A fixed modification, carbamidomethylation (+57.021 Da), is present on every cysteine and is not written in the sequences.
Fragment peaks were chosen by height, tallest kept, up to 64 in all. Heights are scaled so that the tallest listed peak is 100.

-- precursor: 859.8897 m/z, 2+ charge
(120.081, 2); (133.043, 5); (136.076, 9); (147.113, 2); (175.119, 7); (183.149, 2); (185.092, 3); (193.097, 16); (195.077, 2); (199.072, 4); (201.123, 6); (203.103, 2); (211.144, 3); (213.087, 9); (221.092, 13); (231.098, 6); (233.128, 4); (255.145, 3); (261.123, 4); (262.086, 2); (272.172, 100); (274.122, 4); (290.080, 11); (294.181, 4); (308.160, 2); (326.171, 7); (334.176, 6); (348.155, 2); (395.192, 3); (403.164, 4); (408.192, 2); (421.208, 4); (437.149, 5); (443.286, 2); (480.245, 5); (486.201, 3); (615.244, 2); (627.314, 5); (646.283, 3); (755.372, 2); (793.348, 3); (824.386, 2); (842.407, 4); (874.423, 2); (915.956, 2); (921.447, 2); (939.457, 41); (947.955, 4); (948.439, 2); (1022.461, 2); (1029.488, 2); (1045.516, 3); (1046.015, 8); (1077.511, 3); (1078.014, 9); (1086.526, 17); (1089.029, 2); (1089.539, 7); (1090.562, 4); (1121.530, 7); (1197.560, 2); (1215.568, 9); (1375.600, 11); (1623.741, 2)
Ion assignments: imm. F at 120.081 | imm. C(cam) at 133.043 | y1 at 147.113 | a2 at 203.103 | b2-H2O at 213.087 | b2 at 231.098 | y2 at 294.181 | b3-H2O at 326.171 | int. ICE at 403.164 | int. CEF at 437.149 | y4 at 480.245 | b4-H2O at 486.201 | b5-H2O at 615.244 | y5 at 627.314 | int. PSQFGE at 646.283 | y6 at 755.372 | y7-H2O at 824.386 | y7 at 842.407 | y8-H2O at 921.447 | y8 at 939.457 | y9 at 1086.526 | y10-H2O at 1197.560 | y10 at 1215.568 | y11 at 1375.600
Rank 1: ETICEFPSQFGEFK
Est. probability: 99%
Modifications: only the fixed ones; Theoretical neutral mass: 1717.7658 Da; Mass error: -0.5 ppm; Source protein: Riboflavin biosynthesis protein RibBA (ribBA, P74104); Position in protein: 210-223

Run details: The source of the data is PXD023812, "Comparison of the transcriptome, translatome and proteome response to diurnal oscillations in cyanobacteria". The sample was taken from Synechocystis sp. PCC 6803 substr. GT-I. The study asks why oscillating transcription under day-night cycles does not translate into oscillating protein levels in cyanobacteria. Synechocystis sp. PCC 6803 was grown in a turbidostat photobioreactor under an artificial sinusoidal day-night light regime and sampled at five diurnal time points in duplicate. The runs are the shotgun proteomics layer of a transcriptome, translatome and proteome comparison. Recorded for this sample: strain: PCC 6803 substrain GT-I; material: cells; medium: BG-11; setting: turbidostat photobioreactor, artificial day-night light regime, 7% CO2. Enzymatic digestion was performed using trypsin. MS2 spectra: HCD, acquired on Q Exactive HF.